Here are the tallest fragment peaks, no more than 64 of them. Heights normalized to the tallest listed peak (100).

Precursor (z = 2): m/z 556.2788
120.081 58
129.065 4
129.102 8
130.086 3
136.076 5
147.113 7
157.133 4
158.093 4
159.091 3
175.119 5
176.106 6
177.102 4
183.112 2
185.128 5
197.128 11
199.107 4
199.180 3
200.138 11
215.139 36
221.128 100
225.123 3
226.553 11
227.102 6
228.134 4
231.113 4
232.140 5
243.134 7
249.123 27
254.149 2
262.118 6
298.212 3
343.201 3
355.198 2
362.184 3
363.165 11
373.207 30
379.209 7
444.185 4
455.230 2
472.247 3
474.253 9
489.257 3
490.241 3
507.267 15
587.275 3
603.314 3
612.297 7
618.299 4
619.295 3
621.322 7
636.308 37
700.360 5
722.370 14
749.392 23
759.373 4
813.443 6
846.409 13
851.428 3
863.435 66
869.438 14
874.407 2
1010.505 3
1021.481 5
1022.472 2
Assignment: TFNIEQFGR
P(correct): 99%
Chemical formula: C50H74N14O15; Monoisotopic mass: 1110.5458 Da; Error: -2.5 ppm; Explained intensity: 68%; Cleavages seen: 8 of 8; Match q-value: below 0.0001; Protein: Flagellin (Ferpe_1849, H9UEF6); Location: 226-234; Taxon: Fervidobacterium pennivorans; Specificity: one end was not made by the enzyme
Fragment matches: 221.128: a2, 863.435: y7, 120.081: imm F, 636.308: y5, 215.139: int. IE-CO, 249.123: b2, 749.392: y6, 507.267: y4, 846.409: y7-NH3, 200.138: int. NI-CO, 363.165: b3, 379.209: y3, 243.134: int. IE, 262.118: int. FN, 175.119: y1, 232.140: y2, 231.113: b2-H2O, 228.134: int. NI, 618.299: y5-H2O, 158.093: y1-NH3, 587.275: b5-H2O, 225.123: int. IE-H2O, 362.184: y3-NH3, 489.257: y4-H2O, 490.241: y4-NH3, 1010.505: y8

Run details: Sample source (organism): Fervidobacterium pennivorans DSM 9078. The sample: strain: DSM 9078; genome: CP003260. The enzyme used for digestion was trypsin. Tandem mass spectra were obtained on Orbitrap Exploris 480.